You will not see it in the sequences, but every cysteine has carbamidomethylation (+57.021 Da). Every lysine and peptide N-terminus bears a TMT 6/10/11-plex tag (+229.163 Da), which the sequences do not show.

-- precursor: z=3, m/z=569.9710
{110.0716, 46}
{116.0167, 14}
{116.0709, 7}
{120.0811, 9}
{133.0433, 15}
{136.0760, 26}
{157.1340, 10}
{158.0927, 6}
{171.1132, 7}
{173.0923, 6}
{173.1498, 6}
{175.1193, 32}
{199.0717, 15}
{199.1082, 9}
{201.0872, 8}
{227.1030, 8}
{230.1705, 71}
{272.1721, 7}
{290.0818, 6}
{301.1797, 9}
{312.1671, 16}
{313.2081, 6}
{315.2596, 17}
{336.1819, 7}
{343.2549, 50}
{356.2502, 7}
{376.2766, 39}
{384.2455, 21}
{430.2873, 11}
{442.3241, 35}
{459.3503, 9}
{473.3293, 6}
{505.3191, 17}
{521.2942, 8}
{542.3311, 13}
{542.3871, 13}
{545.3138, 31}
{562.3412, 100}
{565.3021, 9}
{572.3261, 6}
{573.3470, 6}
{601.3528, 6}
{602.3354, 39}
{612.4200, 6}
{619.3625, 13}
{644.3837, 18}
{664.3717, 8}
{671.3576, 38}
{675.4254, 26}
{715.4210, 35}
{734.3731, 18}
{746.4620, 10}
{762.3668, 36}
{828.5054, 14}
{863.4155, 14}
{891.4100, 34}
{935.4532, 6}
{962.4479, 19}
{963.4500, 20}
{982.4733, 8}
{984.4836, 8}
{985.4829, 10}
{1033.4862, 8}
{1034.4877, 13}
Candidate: LSDGCEAAIGEK (confidence 0.99)
Modified residues: only the fixed ones; Molecular formula: C66[13C]8H124N16[15N]2O25S; Calculated monoisotopic mass: 1706.8915 Da; Precursor mass error: -0.2 ppm; Bonds covered: 11 of 11; Protein: FACT complex subunit spt16 (dre4, Q8IRG6); Protein positions: 218-229; Precursor neutral mass: 1706.891 Da; Order taken from the database: none
Annotated peaks: y1 376.2766, y2 505.3191, y3 562.3412, y4 675.4254, y5 746.4620, b1 343.2549, b2 430.2873, b3 545.3138, b4 602.3354, b5 762.3668, b6 891.4100, b7 962.4479, b8 1033.4862, a1 315.2596, a5 734.3731, a6 863.4155, immonium C(cam) 133.0433, tag ion 230.1705, b7 isotope 963.4500

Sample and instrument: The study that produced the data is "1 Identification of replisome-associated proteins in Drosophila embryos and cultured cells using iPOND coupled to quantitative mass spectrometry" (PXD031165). Organism(s): Drosophila melanogaster. Sample conditions: extract: iPOND streptavidin pull-down of EdU-labelled nascent chromatin; multiplexed conditions: EdU pulse and thymidine chase replicates. The proteins underwent trypsin digestion. Peptides were fragmented with HCD.